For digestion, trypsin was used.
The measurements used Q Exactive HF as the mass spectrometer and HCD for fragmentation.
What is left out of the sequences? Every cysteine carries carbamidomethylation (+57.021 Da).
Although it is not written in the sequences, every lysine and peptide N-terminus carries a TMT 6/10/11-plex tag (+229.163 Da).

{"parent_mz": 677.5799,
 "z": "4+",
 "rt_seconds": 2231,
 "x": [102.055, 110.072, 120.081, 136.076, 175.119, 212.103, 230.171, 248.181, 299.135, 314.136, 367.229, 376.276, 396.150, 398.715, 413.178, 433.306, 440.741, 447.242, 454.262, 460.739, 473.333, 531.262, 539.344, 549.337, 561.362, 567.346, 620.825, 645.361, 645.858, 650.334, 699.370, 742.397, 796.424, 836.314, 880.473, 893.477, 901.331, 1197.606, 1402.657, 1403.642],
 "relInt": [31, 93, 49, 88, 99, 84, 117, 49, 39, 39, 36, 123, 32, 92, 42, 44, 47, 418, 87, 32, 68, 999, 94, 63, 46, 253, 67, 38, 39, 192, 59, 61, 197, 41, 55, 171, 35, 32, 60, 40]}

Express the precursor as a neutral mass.
(m/z − 1.00728) × 4 = 2706.290 Da.

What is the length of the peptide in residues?
The peptide is 19 residues long.

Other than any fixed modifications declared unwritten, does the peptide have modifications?
Negative.

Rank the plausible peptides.
HSIPSEMEFDPNSNPPCYK, confident

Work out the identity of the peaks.
376.276: y1
539.344: y2
699.370: y3
796.424: y4
398.715: y4++
893.477: y5
447.242: y5++
367.229: b1
454.262: b2
567.346: b3
880.473: b6
440.741: b6++
1402.657: b10
1403.642: y10-NH3
549.337: b3-H2O
212.103: int PN
299.135: int PNS
314.136: int PSE
413.178: int PNSN
102.055: Imm-E
110.072: Imm-H
120.081: Imm-F
136.076: Imm-Y
230.171: cleaved tag

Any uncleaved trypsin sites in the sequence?
No site was missed.

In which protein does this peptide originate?
DNA-directed RNA polymerase II subunit RPB7 (Polr2g, P62489), residues 111 to 129.